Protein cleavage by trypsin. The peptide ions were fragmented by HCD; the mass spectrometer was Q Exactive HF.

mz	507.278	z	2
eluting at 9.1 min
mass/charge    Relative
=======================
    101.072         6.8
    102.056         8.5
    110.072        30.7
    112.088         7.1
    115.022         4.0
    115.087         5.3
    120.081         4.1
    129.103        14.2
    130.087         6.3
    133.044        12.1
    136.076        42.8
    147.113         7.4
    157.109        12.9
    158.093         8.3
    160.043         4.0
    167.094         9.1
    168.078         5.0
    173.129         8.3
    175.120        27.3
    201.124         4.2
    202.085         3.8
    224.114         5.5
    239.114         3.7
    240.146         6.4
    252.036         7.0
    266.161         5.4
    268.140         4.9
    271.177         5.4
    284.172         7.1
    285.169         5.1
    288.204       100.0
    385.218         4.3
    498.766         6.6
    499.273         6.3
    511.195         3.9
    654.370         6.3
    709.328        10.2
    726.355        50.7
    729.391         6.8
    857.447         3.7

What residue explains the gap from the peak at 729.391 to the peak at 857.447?
The separation is 128.056, consistent with glutamine (Q) at residue mass 128.059.

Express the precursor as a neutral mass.
1012.541 Da, from (m/z − 1.00728) × 2.

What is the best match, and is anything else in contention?
RQPAASDLR [99%]

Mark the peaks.
y1 = 175.120; y2 = 288.204; y7 = 729.391; y8 = 857.447; b2 = 285.169; b7 = 726.355; y1-H2O = 157.109; y1-NH3 = 158.093; y2-NH3 = 271.177; y3-H2O = 385.218; b2-NH3 = 268.140; b7-NH3 = 709.328; p-NH3²⁺ = 498.766; immonium Q = 101.072; immonium R-NH3 = 112.088

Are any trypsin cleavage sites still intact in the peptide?
Total missed: 1 (after R1).

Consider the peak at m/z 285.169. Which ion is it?
Peak m/z 285.169 -> b2: the first 2 residues (RQ), charge 1+.

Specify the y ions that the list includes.
y1, y2, y7 and y8.